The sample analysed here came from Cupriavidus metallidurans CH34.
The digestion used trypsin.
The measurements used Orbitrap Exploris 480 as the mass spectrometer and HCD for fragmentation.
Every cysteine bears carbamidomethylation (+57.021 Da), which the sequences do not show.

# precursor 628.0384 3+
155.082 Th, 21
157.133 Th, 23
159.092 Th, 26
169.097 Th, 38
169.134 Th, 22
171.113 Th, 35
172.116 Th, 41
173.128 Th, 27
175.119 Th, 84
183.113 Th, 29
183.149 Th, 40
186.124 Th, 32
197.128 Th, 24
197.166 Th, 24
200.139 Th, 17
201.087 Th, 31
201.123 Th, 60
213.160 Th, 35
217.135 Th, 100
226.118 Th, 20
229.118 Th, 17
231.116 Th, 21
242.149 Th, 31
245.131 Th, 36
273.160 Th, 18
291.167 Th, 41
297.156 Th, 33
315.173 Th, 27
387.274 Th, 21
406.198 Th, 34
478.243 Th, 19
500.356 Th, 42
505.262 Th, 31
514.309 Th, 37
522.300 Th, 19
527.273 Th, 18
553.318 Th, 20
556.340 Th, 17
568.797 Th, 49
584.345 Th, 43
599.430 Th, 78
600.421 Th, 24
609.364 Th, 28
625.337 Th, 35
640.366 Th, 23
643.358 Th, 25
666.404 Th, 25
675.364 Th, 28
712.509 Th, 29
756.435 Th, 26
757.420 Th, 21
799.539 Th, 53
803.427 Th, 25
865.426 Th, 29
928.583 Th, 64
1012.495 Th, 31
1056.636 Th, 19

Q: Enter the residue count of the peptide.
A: It has 17 residues.

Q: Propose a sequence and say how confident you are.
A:
1) LQTTLTPAQESIVLVLR | almost certain

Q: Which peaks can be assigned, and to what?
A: 175.119 y1 +R | 387.274 y3 +VL | 500.356 y4 +L | 599.430 y5 +V | 712.509 y6 +I | 799.539 y7 +S | 928.583 y8 +E | 1056.636 y9 +Q | 242.149 b2 +LQ | 640.366 b6-H2O | 297.156 internal PAQ

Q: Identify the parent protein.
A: Transposase ISRme5 (Copy b, CMGI-2) (tnpA, Q1LNW1), residues 59 to 75 (shared; other genes: 1).

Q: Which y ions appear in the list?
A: y1, y3, y4, y5, y6, y7, y8 and y9.

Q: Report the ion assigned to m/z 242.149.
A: It is b2 at m/z 242.149: the first 2 residues (LQ), charge 1+.